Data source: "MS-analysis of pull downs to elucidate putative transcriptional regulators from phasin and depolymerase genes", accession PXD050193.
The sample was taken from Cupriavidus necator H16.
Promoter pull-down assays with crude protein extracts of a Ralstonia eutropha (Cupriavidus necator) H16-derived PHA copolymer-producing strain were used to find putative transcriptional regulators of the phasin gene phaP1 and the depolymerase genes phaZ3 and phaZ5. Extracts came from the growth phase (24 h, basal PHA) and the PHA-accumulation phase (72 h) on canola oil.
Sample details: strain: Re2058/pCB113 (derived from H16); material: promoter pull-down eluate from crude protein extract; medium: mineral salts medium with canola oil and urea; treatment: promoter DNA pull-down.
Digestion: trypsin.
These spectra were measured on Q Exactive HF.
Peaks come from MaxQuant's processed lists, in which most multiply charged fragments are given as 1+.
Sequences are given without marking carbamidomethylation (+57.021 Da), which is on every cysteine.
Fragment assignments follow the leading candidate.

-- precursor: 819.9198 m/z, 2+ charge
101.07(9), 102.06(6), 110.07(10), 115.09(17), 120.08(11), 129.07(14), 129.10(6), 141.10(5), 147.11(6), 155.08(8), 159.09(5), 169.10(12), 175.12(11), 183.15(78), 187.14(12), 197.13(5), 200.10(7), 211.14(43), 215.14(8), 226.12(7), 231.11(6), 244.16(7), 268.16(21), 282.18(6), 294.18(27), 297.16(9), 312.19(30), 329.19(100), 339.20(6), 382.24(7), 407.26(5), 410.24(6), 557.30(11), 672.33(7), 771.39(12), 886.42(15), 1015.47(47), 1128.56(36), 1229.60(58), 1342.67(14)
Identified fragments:
175.12 y1 +R
329.19 y3 +GP
557.30 y5 +LD
672.33 y6 +D
771.39 y7 +V
886.42 y8 +D
1015.47 y9 +E
1128.56 y10 +I
1229.60 y11 +T
1342.67 y12 +L
129.07 b2 +AG
200.10 b3 +A
297.16 b4 +P
410.24 b5 +L
101.07 a2
382.24 a5
141.10 int AP-CO
155.08 int GP
169.10 int AP
183.15 int PL-CO
187.14 int LT-CO
197.13 int LT-H2O
211.14 int PL
215.14 int LT
226.12 int GAP
282.18 int APL
294.18 int PLT-H2O
312.19 int PLT
339.20 int GAPL
102.06 imm. E
Possible sequences:
1. AGAPLTIEDVDLDGPR [firm, 99%]
Chemical formula: C70H115N19O26
Calculated mass: 1637.8261 Da
Mass error: -0.6 ppm
Matched intensity: 87%
Cleavages seen: 12 of 15
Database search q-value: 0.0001
Protein: S-(hydroxymethyl)glutathione dehydrogenase (adhC, Q0K1Y8)
Protein positions: 11-26
Taxon: Cupriavidus necator
Precursor neutral mass: 1637.825 Da
Order not fixed by the main ion series: A1-G2, L12-D13, G14-P15